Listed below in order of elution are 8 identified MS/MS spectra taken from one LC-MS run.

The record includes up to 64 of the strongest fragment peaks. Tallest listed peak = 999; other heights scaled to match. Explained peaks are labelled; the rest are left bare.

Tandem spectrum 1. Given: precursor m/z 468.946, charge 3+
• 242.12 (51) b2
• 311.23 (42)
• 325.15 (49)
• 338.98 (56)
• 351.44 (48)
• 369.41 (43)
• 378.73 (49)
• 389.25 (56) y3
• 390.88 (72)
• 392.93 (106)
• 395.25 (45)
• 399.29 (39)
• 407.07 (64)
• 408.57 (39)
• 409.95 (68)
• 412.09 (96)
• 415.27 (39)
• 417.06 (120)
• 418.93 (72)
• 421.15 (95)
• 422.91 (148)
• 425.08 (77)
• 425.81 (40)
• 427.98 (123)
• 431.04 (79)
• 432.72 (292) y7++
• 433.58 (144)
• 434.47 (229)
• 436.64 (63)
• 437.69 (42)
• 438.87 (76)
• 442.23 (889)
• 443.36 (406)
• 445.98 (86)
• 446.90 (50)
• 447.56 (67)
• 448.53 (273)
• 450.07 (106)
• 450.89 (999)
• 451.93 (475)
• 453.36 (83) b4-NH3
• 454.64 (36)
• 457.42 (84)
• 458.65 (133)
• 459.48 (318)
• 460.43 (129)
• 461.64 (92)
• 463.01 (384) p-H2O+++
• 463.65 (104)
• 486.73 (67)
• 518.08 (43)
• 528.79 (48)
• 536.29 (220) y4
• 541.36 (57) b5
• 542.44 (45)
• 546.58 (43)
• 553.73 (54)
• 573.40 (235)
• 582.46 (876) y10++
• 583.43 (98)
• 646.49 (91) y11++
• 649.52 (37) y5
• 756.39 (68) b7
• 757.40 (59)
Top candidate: LKEVANTIFNKK
Confidence in the match: very strong
Chemical formula: C64H109N17O18
Cleavages seen: 6 of 11
Observed mass: 1403.816 Da

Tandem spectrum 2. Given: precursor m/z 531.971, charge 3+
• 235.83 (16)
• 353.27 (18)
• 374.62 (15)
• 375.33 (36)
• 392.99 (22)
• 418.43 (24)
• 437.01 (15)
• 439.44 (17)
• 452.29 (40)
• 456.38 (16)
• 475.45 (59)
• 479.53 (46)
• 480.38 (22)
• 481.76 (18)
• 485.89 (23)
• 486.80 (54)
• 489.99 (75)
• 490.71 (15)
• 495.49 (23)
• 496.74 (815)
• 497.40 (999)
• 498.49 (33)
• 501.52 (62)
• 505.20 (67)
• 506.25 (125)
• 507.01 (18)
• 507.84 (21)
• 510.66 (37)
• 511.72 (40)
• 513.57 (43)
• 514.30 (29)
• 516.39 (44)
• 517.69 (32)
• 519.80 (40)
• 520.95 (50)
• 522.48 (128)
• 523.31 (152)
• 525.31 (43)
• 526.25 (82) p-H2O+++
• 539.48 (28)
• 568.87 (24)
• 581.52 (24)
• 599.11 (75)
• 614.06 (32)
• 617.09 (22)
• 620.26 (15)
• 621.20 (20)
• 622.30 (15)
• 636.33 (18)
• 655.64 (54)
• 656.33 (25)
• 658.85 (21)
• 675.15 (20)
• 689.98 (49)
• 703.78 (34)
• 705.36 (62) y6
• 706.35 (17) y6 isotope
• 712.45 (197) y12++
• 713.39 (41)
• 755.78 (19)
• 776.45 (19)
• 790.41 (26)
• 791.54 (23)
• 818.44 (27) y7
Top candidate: GLNLHQILTEKAEK
Confidence in the match: strong
Chemical formula: C70H120N20O22
Cleavages seen: 3 of 13
Observed mass: 1592.891 Da

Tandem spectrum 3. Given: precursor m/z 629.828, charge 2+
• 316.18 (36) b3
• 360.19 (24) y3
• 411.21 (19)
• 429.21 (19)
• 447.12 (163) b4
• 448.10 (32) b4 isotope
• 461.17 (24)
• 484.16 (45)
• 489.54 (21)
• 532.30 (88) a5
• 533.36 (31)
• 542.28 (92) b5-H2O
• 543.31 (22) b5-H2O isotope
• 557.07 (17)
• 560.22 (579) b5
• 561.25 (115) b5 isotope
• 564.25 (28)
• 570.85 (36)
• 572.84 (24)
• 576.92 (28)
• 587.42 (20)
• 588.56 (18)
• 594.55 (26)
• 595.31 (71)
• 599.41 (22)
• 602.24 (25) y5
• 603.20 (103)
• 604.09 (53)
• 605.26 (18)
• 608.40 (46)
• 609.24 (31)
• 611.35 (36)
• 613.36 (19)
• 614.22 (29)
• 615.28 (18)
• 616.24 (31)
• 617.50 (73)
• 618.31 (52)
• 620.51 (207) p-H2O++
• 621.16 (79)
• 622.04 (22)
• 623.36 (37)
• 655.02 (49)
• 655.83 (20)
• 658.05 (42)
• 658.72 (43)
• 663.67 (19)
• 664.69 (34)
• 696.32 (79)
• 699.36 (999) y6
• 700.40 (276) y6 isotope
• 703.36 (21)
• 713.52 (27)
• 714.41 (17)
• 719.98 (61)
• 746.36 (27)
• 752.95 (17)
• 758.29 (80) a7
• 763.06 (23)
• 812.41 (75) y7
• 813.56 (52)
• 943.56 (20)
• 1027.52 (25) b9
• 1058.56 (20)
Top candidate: ISDMIPELQGR
Confidence in the match: very strong
Chemical formula: C53H91N15O18S
Cleavages seen: 6 of 10
Observed mass: 1257.641 Da

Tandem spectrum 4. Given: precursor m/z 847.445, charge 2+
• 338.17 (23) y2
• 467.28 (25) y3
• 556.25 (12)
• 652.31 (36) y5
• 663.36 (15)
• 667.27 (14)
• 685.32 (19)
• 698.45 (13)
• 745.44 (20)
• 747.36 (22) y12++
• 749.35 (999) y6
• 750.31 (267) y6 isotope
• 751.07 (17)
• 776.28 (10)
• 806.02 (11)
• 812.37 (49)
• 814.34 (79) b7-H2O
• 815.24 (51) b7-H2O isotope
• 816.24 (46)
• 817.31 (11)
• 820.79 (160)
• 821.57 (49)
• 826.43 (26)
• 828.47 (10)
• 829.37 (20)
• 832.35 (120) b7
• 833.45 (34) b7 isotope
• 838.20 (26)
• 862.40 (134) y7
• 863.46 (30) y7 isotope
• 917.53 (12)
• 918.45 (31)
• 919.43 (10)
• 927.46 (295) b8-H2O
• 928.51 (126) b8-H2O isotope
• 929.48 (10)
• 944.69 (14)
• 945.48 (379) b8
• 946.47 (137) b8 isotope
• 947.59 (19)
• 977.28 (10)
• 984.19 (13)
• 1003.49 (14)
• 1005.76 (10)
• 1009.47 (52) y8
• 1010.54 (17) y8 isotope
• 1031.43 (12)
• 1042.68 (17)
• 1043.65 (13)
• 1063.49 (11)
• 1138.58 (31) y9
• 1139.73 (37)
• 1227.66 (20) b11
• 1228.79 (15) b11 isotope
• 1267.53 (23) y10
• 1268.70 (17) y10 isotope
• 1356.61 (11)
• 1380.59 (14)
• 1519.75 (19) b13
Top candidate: TVIIEEFIPGQEYR
Confidence in the match: very strong
Chemical formula: C78H120N18O24
Cleavages seen: 10 of 13
Observed mass: 1692.875 Da

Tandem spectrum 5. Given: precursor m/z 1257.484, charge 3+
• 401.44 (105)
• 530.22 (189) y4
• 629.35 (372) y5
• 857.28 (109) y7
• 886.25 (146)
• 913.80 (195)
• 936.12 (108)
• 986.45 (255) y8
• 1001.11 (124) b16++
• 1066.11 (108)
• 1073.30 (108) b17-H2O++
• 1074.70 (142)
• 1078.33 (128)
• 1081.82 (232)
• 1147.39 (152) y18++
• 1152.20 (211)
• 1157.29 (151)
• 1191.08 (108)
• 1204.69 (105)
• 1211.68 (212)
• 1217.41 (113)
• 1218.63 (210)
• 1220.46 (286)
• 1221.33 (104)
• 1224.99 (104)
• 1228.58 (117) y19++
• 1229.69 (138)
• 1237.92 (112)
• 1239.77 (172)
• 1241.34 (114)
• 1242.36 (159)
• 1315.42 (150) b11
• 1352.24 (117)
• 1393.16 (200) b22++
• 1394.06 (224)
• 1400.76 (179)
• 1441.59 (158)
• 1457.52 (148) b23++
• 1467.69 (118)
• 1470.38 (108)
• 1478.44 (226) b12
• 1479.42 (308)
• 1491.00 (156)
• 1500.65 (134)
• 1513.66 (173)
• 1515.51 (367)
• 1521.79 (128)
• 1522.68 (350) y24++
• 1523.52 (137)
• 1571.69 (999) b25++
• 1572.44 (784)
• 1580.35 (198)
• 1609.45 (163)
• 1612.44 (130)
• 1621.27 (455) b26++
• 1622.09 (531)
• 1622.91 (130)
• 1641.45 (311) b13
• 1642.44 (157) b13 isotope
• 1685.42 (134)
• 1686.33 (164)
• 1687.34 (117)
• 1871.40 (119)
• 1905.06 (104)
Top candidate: VFGM[+15.9949]EM[+15.9949]DDDDQYYDDEYYDDEVEEVVEEPR
Confidence in the match: strong
Chemical formula: C160H220N34O68S2
Cleavages seen: 9 of 29
Observed mass: 3769.430 Da

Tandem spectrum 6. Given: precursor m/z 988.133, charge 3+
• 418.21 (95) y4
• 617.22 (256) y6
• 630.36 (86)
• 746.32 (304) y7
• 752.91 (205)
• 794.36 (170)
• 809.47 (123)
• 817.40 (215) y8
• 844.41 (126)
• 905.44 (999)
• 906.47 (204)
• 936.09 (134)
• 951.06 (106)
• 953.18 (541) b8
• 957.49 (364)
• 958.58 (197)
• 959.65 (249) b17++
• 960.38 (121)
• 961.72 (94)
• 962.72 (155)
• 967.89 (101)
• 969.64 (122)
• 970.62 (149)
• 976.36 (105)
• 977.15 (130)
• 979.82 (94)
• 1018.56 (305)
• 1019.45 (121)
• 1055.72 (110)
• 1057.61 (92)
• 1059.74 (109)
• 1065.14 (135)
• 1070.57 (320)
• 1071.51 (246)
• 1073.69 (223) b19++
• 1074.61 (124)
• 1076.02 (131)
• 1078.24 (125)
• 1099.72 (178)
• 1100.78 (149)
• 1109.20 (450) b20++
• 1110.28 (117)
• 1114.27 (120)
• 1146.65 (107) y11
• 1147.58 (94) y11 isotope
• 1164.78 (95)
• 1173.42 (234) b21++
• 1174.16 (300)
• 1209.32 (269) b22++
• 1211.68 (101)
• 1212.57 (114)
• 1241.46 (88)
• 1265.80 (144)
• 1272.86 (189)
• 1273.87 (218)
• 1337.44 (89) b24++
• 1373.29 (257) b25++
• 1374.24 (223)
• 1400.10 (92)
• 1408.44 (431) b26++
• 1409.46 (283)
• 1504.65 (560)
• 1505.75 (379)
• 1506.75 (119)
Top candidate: MVDLVEEHTGVNFDVMTDLAEAQEAAK
Confidence in the match: strong
Chemical formula: C126H200N32O46S2
Cleavages seen: 11 of 26
Observed mass: 2961.377 Da

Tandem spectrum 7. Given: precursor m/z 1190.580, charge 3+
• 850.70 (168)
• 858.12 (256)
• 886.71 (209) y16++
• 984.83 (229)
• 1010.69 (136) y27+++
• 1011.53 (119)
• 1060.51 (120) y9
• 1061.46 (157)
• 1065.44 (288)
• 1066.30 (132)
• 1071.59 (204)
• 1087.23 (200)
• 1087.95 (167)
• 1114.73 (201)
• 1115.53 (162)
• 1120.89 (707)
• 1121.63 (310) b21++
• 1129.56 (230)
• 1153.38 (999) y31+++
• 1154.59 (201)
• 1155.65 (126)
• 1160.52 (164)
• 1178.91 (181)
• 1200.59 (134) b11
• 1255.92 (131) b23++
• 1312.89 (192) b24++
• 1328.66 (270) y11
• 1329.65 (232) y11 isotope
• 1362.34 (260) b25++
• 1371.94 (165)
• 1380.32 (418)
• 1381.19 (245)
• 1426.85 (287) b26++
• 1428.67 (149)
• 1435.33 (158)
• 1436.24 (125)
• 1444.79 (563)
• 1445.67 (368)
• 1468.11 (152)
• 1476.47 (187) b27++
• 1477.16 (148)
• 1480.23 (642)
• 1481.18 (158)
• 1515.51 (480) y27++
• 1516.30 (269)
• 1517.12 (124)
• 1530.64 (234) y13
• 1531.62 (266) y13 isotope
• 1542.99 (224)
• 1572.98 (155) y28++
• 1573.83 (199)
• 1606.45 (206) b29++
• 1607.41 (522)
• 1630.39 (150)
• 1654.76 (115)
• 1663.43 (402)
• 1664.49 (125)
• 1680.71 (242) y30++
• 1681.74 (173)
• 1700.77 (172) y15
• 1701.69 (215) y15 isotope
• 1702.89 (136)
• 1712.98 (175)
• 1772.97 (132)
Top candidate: LPTNDAAEC[+57.0215]EVIKEEVAGLSDHMNVEVMEIVK
Confidence in the match: very strong
Chemical formula: C151H249N39O54S3
Cleavages seen: 15 of 31
Observed mass: 3568.718 Da

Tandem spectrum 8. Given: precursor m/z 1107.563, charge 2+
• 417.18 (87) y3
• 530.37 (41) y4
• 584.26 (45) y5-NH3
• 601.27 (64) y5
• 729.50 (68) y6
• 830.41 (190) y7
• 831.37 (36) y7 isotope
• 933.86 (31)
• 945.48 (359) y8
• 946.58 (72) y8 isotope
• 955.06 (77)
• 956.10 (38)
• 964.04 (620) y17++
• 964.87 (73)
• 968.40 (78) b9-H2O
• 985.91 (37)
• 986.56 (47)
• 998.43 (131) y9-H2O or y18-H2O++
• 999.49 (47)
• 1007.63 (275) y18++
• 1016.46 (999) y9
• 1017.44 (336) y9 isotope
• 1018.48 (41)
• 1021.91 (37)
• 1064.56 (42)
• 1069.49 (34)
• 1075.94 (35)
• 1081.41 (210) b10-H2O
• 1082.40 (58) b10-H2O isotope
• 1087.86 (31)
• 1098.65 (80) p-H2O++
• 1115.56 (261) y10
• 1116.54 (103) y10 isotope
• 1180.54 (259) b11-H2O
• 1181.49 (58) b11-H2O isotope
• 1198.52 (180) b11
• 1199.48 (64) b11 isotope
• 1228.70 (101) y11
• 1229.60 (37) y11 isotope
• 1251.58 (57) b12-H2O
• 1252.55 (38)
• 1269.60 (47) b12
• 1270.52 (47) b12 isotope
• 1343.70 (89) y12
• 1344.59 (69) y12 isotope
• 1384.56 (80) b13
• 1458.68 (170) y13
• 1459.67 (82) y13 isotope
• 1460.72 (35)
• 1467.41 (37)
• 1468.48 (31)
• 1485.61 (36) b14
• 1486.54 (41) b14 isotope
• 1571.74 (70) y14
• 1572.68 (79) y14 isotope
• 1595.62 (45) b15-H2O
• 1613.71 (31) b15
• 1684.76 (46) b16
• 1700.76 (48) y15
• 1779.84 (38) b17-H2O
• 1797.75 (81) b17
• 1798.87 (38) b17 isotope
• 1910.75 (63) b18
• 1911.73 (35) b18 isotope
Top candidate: SLSPEELDDLVADTQALLER
Confidence in the match: very strong
Chemical formula: C94H156N24O37
Cleavages seen: 16 of 19
Observed mass: 2213.111 Da

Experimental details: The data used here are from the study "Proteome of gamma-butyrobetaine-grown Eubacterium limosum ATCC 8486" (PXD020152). Sample origin: Eubacterium limosum. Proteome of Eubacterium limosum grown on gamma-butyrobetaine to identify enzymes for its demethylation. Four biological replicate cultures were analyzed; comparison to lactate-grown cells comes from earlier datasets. The enzyme used for digestion was trypsin. MS used: Orbitrap Fusion. The fragment scans are low resolution (about ±0.5 m/z).